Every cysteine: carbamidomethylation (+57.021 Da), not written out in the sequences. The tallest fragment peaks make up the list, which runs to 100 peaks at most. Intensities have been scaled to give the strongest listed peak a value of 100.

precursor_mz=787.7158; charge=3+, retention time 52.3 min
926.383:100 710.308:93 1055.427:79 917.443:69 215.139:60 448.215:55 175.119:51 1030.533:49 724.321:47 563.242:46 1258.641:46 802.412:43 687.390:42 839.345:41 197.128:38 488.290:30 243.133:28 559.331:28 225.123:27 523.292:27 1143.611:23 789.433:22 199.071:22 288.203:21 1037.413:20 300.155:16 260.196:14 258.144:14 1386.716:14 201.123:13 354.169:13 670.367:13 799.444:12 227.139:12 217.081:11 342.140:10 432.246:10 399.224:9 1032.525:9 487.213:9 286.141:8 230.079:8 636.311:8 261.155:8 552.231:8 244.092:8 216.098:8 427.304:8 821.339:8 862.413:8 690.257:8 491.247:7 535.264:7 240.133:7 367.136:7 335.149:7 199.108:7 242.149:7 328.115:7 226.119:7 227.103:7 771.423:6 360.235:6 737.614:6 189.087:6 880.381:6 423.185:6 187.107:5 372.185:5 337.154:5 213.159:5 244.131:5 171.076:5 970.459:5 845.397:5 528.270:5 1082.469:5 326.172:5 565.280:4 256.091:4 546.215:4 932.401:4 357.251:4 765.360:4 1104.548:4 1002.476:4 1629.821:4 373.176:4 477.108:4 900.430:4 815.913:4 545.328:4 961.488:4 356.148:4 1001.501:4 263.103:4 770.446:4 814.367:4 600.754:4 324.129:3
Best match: GSGGTGTDVNEKDILDDQAGAGKR, probability 99%
Calculated mass: 2360.1204 Da
Precursor error: +2.2 ppm
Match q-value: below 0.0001
Interpreted peaks:
  175.119 y1
  360.235 y3
  488.290 y5
  559.331 y6
  687.390 y7
  802.412 y8
  917.443 y9
  1030.533 y10
  1143.611 y11
  1258.641 y12
  1629.821 y15
  1001.501 y19²⁺
  670.367 y7-NH3
  342.140 b5-H2O
  600.754 b13-H2O²⁺
  216.098 internal-GGT
  372.185 internal-NEK
  487.213 internal-NEKD

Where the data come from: The analysed material came from Schistosoma mansoni. Sample details: material: male head; time: adult, 45 days after mouse infection; sex: male. Proteolytic enzyme: trypsin.